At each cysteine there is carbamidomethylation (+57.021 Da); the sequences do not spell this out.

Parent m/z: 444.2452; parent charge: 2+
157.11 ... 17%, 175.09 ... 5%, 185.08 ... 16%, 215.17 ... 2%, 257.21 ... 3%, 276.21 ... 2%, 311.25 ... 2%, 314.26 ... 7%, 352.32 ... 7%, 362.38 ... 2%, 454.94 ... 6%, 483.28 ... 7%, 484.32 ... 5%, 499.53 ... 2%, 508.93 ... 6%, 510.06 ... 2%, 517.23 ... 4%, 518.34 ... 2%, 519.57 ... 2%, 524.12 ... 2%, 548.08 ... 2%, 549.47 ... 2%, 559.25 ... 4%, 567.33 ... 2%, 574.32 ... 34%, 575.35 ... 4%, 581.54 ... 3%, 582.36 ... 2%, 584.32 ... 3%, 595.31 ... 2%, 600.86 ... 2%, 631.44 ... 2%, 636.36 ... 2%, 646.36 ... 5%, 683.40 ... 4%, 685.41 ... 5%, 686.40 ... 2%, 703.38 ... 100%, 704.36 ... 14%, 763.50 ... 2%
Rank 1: AIEGLQEK
Confidence: 0.99
Mods: none | Formula: C38H66N10O14 | Monoisotopic mass: 886.4760 Da | Precursor mass error: -0.2 ppm | Intensity explained: 75% | Backbone bonds with an ion: 5 of 7 | Residues whose order the peaks leave open: A1-I2, E7-K8
Interpreted peaks: 276.21: y2+ | 517.23: y4+ | 574.32: y5+ | 703.38: y6+ | 352.32: y6++ | 185.08: b2+ | 314.26: b3+ | 484.32: b5+ | 685.41: y6-H2O+ | 595.31: b6-NH3+ | 157.11: a2+ | 584.32: a6+ | 518.34: y4+ isotope | 575.35: y5+ isotope | 704.36: y6+ isotope

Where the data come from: Experimental condition: organism: Bdellovibrio bacteriovorus; material: cells; extract: sucrose gradient top fraction (soluble cytosolic proteins); method: LTQ Orbitrap Velos, CID, 120 min stepped gradient. Enzyme used for proteolysis: trypsin. Peptides were fragmented with CID. Fragment tolerance: 0.5 m/z.